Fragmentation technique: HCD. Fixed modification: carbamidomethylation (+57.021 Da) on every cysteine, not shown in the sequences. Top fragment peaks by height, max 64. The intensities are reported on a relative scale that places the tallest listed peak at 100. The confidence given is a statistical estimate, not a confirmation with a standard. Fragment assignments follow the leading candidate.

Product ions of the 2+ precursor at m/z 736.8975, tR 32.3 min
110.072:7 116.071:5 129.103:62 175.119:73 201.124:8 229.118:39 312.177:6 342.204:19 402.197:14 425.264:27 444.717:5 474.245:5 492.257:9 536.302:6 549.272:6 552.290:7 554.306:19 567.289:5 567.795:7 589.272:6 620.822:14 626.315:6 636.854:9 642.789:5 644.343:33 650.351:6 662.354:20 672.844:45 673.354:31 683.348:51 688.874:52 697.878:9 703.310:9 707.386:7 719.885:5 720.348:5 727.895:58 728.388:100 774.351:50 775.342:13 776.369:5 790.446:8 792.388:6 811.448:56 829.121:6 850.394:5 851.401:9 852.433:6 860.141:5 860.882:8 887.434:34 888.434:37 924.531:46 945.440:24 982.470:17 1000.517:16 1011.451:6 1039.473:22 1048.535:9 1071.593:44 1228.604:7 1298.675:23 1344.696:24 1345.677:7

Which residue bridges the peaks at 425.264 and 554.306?
The observed gap, 129.042, agrees with the residue mass of glutamate (E), 129.043.

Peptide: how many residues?
12 residues.

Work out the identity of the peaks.
728.388 → precursor-NH3++
175.119 → y1
727.895 → precursor-H2O++
811.448 → y6
683.348 → y5
924.531 → y7
672.844 → y11++
1071.593 → y8
644.343 → y10++
425.264 → y3
1344.696 → y11
1298.675 → b11
662.354 → b6
554.306 → y4
402.197 → b4
1048.535 → b9
790.446 → b7
110.072 → imm(H)
312.177 → y2
536.302 → y8++
549.272 → b5

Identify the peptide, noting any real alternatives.
KGSEFLKEELHR 0.99

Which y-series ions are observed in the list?
y1, y2, y3, y4, y5, y6, y7, y8, y10 and y11.

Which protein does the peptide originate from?
Guanine nucleotide exchange factor for Rab-3A (RAB3IL1, Q8TBN0), residues 74 to 85.

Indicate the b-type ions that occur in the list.
b4, b5, b6, b7, b9 and b11.